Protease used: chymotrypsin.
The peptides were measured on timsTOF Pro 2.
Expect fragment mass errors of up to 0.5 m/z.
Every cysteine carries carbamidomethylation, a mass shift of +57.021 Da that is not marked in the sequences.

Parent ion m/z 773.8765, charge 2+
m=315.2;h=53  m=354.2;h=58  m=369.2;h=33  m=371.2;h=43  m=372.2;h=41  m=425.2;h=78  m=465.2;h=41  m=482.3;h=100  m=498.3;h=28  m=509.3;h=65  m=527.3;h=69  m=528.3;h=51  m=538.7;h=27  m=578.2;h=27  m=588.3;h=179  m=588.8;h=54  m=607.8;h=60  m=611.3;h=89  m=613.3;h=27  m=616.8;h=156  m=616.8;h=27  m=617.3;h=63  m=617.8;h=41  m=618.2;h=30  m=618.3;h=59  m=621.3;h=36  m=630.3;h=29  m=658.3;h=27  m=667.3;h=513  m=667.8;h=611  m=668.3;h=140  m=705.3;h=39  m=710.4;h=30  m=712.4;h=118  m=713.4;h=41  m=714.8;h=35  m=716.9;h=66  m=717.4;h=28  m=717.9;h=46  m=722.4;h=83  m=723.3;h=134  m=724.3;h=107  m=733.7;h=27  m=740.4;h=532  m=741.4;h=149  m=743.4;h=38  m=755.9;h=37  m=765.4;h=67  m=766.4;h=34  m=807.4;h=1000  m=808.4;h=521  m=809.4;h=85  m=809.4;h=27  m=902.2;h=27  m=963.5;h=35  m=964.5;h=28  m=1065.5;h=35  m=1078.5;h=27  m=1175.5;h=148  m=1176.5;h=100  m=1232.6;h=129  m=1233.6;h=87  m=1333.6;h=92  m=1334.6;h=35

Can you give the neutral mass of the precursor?
1545.738 Da, the result of (m/z minus 1.00728) times 2.

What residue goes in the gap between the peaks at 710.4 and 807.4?
The gap equals 97.0 and corresponds to proline (P), which has a residue mass of 97.1.

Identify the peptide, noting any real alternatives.
NVTGPDGVPVEGSRY (99%)

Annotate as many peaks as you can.
807.4 is y7; 740.4 is b8; 808.4 is y7 13C; 667.3 is y13++; 588.3 is y11++; 616.8 is y12++; 741.4 is b8 13C; 1175.5 is y11; 723.3 is b8-NH3; 1232.6 is y12; 712.4 is a8; 482.3 is y4; 1176.5 is y11 13C; 1333.6 is y13; 611.3 is y5; 1233.6 is y12 13C; 722.4 is b8-H2O; 425.2 is y3; 716.9 is y14++; 354.2 is b4-H2O; 315.2 is b3; 465.2 is y4-NH3; 372.2 is b4; 963.5 is y9; 1334.6 is y13 13C; 1065.5 is b11; 710.4 is y6; 1078.5 is y10; 613.3 is a7

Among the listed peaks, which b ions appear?
b3, b4, b8 and b11.